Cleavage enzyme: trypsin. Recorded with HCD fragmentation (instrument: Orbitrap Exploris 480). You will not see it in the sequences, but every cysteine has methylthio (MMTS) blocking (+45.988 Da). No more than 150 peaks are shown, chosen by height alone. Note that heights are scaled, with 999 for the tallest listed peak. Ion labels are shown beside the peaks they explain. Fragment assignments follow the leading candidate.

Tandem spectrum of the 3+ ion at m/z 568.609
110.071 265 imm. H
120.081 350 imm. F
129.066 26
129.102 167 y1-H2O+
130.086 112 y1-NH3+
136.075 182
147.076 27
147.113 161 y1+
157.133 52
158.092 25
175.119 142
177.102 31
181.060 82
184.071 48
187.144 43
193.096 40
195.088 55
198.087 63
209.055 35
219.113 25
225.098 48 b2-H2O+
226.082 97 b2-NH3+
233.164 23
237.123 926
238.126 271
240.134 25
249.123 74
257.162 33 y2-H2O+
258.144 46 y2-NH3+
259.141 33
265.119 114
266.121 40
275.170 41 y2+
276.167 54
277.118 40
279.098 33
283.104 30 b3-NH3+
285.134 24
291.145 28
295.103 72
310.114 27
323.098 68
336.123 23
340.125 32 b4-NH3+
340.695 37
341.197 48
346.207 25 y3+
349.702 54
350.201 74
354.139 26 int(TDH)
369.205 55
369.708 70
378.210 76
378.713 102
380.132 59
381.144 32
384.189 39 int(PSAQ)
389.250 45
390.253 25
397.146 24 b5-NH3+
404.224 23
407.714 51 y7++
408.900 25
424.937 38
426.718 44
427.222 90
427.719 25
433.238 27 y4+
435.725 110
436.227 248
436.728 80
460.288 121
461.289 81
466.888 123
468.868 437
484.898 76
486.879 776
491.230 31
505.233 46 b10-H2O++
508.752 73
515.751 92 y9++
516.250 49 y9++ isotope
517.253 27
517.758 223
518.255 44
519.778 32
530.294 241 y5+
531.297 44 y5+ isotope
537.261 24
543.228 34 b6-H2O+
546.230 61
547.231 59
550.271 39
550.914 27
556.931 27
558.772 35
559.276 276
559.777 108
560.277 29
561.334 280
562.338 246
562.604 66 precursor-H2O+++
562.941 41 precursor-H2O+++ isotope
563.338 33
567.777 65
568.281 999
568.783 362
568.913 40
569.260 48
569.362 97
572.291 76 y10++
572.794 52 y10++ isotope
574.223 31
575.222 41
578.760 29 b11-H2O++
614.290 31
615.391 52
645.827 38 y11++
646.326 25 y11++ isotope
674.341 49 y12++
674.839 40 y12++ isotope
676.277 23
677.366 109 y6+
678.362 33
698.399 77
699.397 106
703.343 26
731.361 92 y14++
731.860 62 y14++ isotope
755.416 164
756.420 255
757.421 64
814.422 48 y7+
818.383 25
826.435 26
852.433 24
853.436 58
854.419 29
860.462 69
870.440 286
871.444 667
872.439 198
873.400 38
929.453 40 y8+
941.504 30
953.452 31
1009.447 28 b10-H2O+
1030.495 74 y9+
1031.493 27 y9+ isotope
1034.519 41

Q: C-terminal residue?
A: Lysine, i.e. K.

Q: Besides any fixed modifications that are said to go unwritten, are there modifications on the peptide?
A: None to report.

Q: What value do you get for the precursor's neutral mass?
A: Taking the proton mass 1.00728 off the m/z and then multiplying by 3 gives 1702.805 Da.

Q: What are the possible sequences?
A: QNGGGFLTDHFPSAQK
Match confidence: firm

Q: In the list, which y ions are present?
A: y1, y2, y3, y4, y5, y6, y7, y8, y9, y10, y11, y12 and y14.

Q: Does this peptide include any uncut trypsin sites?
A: Missed cleavages: none.

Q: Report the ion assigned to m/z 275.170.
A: The ion observed at m/z 275.170 is y2+. It represents the last 2 residues (QK), charge 1+.